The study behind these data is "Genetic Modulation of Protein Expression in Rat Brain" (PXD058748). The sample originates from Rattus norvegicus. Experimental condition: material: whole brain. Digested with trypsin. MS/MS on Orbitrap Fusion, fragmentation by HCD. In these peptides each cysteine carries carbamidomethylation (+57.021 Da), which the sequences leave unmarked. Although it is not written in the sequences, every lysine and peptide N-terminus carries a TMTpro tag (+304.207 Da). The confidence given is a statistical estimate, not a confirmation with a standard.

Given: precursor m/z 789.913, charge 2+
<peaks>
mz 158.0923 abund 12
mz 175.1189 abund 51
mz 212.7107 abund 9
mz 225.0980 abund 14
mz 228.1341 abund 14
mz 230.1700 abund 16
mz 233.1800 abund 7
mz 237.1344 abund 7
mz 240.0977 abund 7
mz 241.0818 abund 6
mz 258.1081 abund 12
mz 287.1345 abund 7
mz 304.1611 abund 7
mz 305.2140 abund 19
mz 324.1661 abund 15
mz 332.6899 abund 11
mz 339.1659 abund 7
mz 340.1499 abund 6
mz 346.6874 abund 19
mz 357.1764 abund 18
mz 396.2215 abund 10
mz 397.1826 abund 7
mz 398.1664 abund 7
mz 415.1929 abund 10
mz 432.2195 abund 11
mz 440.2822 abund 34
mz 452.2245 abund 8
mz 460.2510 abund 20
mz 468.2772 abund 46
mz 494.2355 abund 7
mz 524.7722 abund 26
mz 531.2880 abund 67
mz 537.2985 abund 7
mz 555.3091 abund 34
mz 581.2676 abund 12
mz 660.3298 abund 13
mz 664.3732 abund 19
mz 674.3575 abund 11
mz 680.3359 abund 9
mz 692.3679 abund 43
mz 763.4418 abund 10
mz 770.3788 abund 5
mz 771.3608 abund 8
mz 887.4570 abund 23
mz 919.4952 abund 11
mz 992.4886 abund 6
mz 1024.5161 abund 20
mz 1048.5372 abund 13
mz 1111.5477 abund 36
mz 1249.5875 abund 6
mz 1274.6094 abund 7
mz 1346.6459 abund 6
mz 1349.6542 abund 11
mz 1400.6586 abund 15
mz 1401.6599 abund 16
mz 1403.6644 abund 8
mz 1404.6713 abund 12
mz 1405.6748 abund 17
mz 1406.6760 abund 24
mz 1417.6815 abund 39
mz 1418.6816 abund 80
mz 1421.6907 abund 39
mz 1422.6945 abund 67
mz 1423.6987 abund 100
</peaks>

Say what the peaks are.
175.12: y1
304.16: y2
432.22: y3
531.29: y4
660.33: y5
887.46: y7
1024.52: y8
1111.55: y9
468.28: b1
555.31: b2
692.37: b3
919.50: b5
460.25: b5++
1048.54: b6
524.77: b6++
158.09: y1-NH3
287.13: y2-NH3
415.19: y3-NH3
770.38: y6-H2O
771.36: y6-NH3
537.30: b2-H2O
674.36: b3-H2O
440.28: a1
664.37: a3
225.10: SH internal
228.13: VQ internal
237.13: HV internal
240.10: QE-H2O internal
258.11: QE internal
324.17: SHV internal
339.17: VQE-H2O internal
357.18: VQE internal
452.22: SHVQ internal
494.24: HVQE internal
305.21: tag ion

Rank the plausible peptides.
{"YSHVQEVQER": 0.99}

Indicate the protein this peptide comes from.
ubiquitinyl hydrolase 1 (Usp9x, A0A0G2K2C7), residues 653 to 662 (other genes whose proteins hold it: 1).

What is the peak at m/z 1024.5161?
The m/z 1024.5161 peak is y8, meaning the last 8 residues (HVQEVQER), charge 1+.